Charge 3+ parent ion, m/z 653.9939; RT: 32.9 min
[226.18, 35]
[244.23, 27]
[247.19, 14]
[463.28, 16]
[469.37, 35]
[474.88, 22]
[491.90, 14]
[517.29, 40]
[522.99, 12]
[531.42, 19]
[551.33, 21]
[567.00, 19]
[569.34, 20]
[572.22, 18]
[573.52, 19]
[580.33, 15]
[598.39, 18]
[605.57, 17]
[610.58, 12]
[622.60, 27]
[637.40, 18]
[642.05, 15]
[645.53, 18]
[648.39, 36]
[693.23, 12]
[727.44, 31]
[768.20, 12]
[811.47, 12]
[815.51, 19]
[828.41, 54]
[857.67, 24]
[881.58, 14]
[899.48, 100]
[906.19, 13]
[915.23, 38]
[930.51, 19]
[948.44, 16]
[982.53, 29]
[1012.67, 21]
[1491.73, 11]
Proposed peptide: MDSKDKNEIATEEPKPK
P(correct): 99%
Mods: none
Elemental formula: C82H138N22O31S
Calculated monoisotopic mass: 1958.9619 Da
Explained intensity: 67%
Bond coverage: 10 of 16
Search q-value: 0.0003
From protein: Microtubule-associated protein (LOC110082048, A0ABM5GRP7)
Measured neutral mass: 1958.960 Da
Order not shown by the fragments: S3-E8, P14-K15
Labelled peaks:
ion	m/z
y(2)-18	226.18
y(2)	244.23
b(2)	247.19
y(4)	469.37
b(8)^2+	474.88
b(9)^2+	531.42
b(10)^2+	567.00
y(15)^3+	572.22
y(5)-18	580.33
y(5)	598.39
b(16)^3+	605.57
y(16)^3+	610.58
precursor-18^3+	648.39
y(6)	727.44
y(7)-17	811.47
y(7)	828.41
y(15)^2+	857.67
y(8)	899.48
y(16)-18^2+	906.19
y(16)^2+	915.23
b(8)-18	930.51
b(8)	948.44
y(9)	1012.67
b(13)	1491.73

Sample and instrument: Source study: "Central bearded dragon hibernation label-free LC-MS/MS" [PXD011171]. Species sampled: Pogona vitticeps. Proteolysis: trypsin. Acquired on Orbitrap Fusion Lumos. MS2 resolution: low (0.5 m/z tolerance).